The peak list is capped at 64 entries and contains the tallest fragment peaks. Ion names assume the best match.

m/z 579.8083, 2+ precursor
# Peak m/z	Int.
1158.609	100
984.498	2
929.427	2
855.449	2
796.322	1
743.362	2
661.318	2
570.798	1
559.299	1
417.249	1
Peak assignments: 417.25 [y3 +IER], 661.32 [y5 +DE], 855.45 [b7], 984.50 [b8 +E], 929.43 [y7-NH3], 570.80 [precursor-H2O^2], 1158.61 [precursor]
Hits:
1) VLERDEIER [0.90]
Formula: C48H83N15O18 | Precursor error: -1.7 ppm | Share of listed intensity explained: 97% | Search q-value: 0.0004 | Protein: Tyrosine recombinase XerD (xerD, Q9A437) | Residues: 112-120 | Residues the ladder does not order: V1-R4, D5-E6

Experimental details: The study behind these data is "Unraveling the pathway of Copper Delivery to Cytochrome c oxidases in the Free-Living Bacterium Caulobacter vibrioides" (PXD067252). The sample derives from Caulobacter vibrioides NA1000. Sample details: strain: NA1000; material: whole cells. Proteolytic enzyme: trypsin. The instrument used was timsTOF Pro.